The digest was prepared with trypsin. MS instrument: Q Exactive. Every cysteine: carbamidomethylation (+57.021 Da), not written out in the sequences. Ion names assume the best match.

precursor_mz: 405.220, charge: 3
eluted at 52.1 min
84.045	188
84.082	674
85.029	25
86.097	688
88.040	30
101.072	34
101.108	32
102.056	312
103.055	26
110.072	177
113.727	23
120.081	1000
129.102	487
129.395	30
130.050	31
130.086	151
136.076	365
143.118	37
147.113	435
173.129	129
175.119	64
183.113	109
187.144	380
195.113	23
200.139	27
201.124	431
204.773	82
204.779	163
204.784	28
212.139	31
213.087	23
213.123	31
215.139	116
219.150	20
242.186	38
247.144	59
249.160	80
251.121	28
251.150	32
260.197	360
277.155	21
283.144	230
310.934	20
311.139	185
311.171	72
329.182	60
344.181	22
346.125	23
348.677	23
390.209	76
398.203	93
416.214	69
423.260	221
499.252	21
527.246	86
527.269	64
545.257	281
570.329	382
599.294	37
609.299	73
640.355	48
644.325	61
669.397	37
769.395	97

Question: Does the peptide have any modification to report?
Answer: None.

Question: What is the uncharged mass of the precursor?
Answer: Applying (m/z − 1.00728) × 3 yields 1212.638 Da.

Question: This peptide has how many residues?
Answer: The peptide has 10 residues.

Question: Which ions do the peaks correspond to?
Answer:
  147.113 y1
  260.197 y2
  423.260 y3
  570.329 y4
  669.397 y5
  200.139 b2
  329.182 b3
  416.214 b4
  545.257 b5
  644.325 b6
  129.102 y1-18
  130.086 y1-17
  242.186 y2-18
  277.155 y4-17^2
  499.252 y8-17^2
  183.113 b2-17
  311.171 b3-18
  398.203 b4-18
  527.246 b5-18
  101.108 a1
  219.150 int. VF-28
  247.144 int. VF
  283.144 int. FY-28
  311.139 int. FY
  346.125 int. ESE
  84.045 imm. E-18
  84.082 imm. K-17
  86.097 imm. L/I
  102.056 imm. E
  120.081 imm. F
  136.076 imm. Y

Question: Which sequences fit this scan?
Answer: KAESEVFYLK
Reliability: near certain
Other possibilities: -

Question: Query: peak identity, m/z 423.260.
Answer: m/z 423.260 is y3: the last 3 residues (YLK), charge 1+.

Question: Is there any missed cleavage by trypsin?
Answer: missed=1; after K1.

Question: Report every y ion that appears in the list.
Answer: y1, y2, y3, y4 and y5.